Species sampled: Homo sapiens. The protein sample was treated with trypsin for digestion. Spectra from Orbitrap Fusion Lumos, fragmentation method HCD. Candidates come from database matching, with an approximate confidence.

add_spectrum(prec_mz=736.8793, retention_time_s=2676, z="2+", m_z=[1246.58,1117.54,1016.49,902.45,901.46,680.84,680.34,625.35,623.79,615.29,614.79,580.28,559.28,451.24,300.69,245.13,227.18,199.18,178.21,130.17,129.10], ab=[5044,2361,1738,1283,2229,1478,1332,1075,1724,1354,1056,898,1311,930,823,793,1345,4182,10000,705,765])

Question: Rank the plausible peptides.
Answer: {"IIETDFEK[GG]AHR": 0.99}

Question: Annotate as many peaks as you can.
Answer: 199.18 (a2) | 227.18 (b2) | 451.24 (y6^2) | 559.28 (y8^2) | 614.79 (y9-18^2) | 615.29 (y9-17^2) | 623.79 (y9^2) | 625.35 (y4) | 680.34 (y10^2) | 680.84 (y10^2+i) | 901.46 (y6) | 1016.49 (y7) | 1117.54 (y8) | 1246.58 (y9)

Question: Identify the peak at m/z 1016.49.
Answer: The peak at m/z 1016.49 is assigned to y7, which represents the last 7 residues (DFEKAHR), charge 1+.

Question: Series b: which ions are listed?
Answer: b2.

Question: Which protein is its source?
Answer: Zinc transporter ZIP3 (SLC39A3, Q9BRY0), residues 29 to 39.

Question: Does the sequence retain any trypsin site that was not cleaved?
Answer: Count: 0.